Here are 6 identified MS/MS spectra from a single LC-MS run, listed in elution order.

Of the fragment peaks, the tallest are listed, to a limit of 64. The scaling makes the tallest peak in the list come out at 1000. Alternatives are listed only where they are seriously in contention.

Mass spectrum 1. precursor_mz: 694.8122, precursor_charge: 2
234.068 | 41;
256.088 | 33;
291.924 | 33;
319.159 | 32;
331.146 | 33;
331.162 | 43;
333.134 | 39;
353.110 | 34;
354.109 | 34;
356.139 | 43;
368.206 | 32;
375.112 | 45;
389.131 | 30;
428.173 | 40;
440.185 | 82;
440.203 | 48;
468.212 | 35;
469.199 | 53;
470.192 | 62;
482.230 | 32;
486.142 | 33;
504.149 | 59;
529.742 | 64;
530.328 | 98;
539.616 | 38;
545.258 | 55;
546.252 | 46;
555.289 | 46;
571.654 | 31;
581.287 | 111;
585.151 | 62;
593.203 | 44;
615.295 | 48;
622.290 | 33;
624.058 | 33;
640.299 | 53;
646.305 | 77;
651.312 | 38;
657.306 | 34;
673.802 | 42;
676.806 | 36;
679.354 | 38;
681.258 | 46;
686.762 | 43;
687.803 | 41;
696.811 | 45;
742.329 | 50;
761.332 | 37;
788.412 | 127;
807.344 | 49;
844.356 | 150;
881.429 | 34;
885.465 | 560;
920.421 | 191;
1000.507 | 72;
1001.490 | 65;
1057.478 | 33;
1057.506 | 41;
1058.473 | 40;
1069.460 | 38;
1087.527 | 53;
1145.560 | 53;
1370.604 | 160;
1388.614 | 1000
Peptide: EDGSDPEENAVVK [90%]
Backbone bonds with an ion: 5 of 12 | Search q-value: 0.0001 | Residues the ladder does not order: E1-G3, N9-K13
Peak annotations: 530.328 (y5), 788.412 (y7), 885.465 (y8), 1000.507 (y9), 1087.527 (y10), 389.131 (b4), 504.149 (b5), 486.142 (b5-H2O), 1388.614 (p), 375.112 (int. DGSD)

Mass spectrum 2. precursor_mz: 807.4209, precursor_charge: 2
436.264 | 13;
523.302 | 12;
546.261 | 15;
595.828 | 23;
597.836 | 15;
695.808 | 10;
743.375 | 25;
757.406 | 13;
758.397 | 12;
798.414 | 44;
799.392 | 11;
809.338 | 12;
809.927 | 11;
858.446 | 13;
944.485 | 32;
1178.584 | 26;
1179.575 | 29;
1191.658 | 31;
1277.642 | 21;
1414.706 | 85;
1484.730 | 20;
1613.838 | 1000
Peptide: KAHVSFSPTLDQQR [98%]
Backbone bonds with an ion: 8 of 13 | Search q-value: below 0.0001 | Residues the ladder does not order: P8-L10, D11-R14
Peak annotations: 546.261 (y4), 944.485 (y8), 1178.584 (y10), 1277.642 (y11), 1414.706 (y12), 743.375 (y13++), 436.264 (b4), 523.302 (b5), 757.406 (b7), 798.414 (p-H2O++), 1613.838 (p)

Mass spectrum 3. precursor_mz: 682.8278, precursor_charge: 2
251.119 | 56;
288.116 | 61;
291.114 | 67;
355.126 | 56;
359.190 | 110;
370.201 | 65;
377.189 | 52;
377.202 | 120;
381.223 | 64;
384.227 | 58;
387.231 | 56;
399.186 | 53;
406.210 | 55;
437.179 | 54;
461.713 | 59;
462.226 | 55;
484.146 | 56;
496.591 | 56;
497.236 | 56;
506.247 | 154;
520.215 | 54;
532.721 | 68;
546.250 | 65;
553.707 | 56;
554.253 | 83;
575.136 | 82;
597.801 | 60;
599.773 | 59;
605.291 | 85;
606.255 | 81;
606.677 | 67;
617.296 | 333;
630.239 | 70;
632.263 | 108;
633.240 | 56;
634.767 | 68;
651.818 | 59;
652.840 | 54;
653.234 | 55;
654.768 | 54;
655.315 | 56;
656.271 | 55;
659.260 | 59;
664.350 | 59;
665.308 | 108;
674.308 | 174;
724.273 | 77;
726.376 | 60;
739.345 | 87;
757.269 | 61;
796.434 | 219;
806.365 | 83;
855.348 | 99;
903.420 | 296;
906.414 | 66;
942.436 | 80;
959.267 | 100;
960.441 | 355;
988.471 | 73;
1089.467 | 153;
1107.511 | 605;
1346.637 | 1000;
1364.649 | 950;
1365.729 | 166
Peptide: EKFGPNWEETK [99%]
Backbone bonds with an ion: 6 of 10 | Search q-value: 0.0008 | Residues the ladder does not order: E1-K2, N6-W7, E9-K11
Peak annotations: 377.202 (y3), 506.247 (y4), 806.365 (y6), 903.420 (y7), 960.441 (y8), 1107.511 (y9), 554.253 (y9++), 462.226 (b4), 359.190 (y3-H2O), 942.436 (y8-H2O), 655.315 (b6-H2O), 674.308 (p-NH3++), 1364.649 (p), 656.271 (int. PNWEE)

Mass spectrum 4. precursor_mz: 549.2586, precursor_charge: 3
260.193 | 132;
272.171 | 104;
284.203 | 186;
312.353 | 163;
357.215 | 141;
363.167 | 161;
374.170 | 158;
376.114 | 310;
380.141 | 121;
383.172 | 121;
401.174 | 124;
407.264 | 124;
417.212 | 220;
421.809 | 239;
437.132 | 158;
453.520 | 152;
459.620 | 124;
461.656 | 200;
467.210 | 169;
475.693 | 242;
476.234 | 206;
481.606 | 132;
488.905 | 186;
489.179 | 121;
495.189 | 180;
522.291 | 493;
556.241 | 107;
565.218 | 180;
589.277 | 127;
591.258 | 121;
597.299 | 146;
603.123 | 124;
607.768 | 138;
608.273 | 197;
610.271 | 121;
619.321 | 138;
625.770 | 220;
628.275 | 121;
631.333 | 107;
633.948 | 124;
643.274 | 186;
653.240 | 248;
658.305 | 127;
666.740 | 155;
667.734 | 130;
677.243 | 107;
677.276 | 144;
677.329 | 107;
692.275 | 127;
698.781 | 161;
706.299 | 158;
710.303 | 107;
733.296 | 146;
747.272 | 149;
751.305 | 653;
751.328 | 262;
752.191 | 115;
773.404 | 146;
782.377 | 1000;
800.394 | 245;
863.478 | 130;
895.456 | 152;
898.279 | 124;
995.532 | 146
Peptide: SKM(+15.99)EC(+57.02)VLMEDFLK [99%]
Backbone bonds with an ion: 6 of 12 | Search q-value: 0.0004 | Residues the ladder does not order: S1-M3, E4-V6, M8-E9, L12-K13
Peak annotations: 260.193 (y2), 407.264 (y3), 522.291 (y4), 782.377 (y6), 895.456 (y7), 363.167 (b3), 751.305 (b6), 383.172 (y6-NH3++), 733.296 (b6-H2O), 800.394 (b7-CH4SO), 376.114 (int. MED)

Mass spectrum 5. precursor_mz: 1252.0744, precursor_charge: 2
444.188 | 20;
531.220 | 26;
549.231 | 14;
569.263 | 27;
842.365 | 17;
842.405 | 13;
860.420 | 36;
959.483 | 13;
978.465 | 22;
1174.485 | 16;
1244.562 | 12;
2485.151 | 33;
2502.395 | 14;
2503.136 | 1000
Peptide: C(+57.02)TTVSPTIVQELTC(+57.02)ASGEGSSYR [90%]
Backbone bonds with an ion: 6 of 22 | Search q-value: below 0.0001 | Residues the ladder does not order: C1-S5, P6-I8, Q10-L12, T13-A15, S16-E18, G19-R23
Peak annotations: 569.263 (y5), 842.365 (y8), 1174.485 (y11), 549.231 (b5), 860.420 (b8), 959.483 (b9), 444.188 (b4-H2O), 531.220 (b5-H2O), 842.405 (b8-H2O), 2503.136 (p)

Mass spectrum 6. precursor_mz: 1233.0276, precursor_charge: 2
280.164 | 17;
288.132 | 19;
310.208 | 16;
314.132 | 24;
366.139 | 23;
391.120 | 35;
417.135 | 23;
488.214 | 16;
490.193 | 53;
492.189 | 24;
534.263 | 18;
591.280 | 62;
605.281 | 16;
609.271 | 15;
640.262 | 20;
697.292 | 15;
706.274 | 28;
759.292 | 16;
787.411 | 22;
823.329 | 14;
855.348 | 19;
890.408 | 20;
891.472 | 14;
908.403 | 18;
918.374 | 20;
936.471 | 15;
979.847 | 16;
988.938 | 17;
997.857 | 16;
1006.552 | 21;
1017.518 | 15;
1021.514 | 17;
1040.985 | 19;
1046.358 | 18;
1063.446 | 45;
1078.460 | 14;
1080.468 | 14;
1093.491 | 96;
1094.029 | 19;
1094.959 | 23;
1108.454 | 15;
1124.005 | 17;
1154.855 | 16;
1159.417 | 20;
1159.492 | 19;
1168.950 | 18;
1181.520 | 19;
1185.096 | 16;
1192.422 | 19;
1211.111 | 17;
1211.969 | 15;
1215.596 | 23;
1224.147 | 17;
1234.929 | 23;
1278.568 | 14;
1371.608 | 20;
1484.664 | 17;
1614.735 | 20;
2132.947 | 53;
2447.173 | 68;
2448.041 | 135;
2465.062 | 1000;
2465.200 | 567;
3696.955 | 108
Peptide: DSMGVFTDAGLMFESNTAGGTNSR [90%]
Backbone bonds with an ion: 6 of 23 | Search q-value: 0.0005 | Residues the ladder does not order: D1-V5, F6-G10, M12-F13, E14-A18, G20-R24
Peak annotations: 534.263 (y5), 591.280 (y6), 1093.491 (y11), 1371.608 (y13), 1484.664 (y14), 490.193 (b5), 2465.062 (p)

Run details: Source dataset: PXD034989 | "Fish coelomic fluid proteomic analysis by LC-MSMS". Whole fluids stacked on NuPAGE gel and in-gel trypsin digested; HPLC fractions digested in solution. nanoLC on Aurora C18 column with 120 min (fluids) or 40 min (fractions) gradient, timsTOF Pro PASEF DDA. The proteins underwent trypsin digestion. MS/MS acquired on timsTOF Pro.